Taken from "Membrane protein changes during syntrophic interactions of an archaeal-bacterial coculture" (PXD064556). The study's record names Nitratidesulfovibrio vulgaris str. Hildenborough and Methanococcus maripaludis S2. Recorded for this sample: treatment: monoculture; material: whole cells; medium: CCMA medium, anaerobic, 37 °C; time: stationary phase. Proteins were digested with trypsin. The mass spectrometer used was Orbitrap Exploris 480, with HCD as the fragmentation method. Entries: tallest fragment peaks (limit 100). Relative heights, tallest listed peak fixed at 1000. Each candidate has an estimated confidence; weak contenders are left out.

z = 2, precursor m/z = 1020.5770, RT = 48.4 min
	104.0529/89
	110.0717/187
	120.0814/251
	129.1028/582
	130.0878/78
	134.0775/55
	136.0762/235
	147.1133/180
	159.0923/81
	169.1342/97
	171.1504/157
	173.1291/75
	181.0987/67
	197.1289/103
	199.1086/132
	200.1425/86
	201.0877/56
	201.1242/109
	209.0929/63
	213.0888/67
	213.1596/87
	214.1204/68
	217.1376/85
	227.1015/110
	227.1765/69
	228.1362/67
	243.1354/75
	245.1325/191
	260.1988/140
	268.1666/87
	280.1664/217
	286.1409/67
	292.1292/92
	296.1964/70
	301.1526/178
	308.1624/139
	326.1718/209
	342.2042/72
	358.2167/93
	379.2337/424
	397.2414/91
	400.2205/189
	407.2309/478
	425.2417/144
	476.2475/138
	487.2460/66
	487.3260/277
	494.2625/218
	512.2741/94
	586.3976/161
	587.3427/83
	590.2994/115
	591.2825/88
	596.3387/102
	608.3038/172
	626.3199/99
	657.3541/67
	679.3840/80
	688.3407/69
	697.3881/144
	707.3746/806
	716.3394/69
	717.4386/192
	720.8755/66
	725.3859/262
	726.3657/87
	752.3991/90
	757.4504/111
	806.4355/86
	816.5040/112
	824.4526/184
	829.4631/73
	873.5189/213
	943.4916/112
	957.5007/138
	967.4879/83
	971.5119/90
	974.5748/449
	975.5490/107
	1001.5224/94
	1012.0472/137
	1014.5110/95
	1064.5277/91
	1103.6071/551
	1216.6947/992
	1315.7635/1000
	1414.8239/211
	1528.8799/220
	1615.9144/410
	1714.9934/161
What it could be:
  EPVVSNVVLETGVMVNILK: 99%
Modified residues: none | Calculated mass: 2039.1337 Da | Precursor error: +2.8 ppm | Intensity explained: 69% | Cleavages seen: 16 of 18 | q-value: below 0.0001 | Protein: Ferredoxin (MMP1358, Q6LXJ2) | Residues: 16-34 | Protein's organism: Methanococcus maripaludis | Neutral mass: 2039.139 Da | Residues whose order the peaks leave open: E1-P2, N16-I17
Peak assignments:
mz,ion
104.05,immonium M
129.10,y1-H2O
130.09,y1-NH3
147.11,y1
169.13,internal-PV-CO
197.13,internal-PV
199.11,a2
209.09,b2-H2O
213.16,internal-VL
214.12,internal-NV
227.10,b2
227.18,internal-IL
228.14,internal-NI
243.14,internal-LE
260.20,y2
296.20,internal-PVV
301.15,internal-VSN
308.16,b3-H2O
326.17,b3
342.20,internal-VLE
400.22,internal-VVSN
407.23,b4-H2O
425.24,b4
487.33,y4
494.26,b5-H2O
512.27,b5
586.40,y5
596.34,internal-PVVSNV
608.30,b6-H2O
626.32,b6
697.39,a7
707.37,b7-H2O
717.44,y6
725.39,b7
806.44,b8-H2O
816.50,y7
824.45,b8
873.52,y8
974.57,y9
1012.05,p-NH3 2+
1103.61,y10
1216.69,y11
1315.76,y12
1414.82,y13
1528.88,y14
1615.91,y15
1714.99,y16